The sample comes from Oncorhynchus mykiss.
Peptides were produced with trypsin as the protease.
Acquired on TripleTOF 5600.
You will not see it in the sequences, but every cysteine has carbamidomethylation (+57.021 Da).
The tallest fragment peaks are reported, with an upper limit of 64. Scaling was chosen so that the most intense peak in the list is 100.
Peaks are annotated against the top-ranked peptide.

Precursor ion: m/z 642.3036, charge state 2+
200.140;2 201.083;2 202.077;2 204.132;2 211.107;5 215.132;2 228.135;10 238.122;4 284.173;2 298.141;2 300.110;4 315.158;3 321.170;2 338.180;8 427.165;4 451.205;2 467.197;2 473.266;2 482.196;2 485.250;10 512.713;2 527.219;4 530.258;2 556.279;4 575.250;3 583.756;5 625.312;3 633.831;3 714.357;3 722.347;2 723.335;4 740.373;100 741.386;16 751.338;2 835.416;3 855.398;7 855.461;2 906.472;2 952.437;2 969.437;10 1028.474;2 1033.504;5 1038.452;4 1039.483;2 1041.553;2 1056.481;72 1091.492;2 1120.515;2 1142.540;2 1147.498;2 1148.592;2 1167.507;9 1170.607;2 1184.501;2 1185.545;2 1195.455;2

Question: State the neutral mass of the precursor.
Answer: Mass (neutral) 1282.593 Da, computed as (m/z − 1.00728) × 2.

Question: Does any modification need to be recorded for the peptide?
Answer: None to report.

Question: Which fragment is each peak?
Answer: y2 +YR = 338.18, y3 +F = 485.25, y4 +A = 556.28, y6 +PS = 740.37, y7 +D = 855.40, y8 +N = 969.44, y9 +S = 1056.48, b2 +VQ = 228.14, y5-H2O = 625.31, y6-NH3 = 723.34, y9-H2O = 1038.45, y10-NH3 = 1167.51, y10-H2O++ = 583.76, b2-NH3 = 211.11, b3-NH3 = 298.14, b5-NH3 = 527.22, b10-H2O = 1091.49, a2 = 200.14

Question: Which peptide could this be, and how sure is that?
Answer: VQSNDPSAFYR (0.99)

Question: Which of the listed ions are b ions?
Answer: b2.

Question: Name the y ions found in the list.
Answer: y2, y3, y4, y6, y7, y8 and y9.

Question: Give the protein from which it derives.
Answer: Cadherin 17, LI cadherin (liver-intestine) (LOC110535663, A0A8K9UYX7), residues 351 to 361 (not unique: other genes encoding it, 1).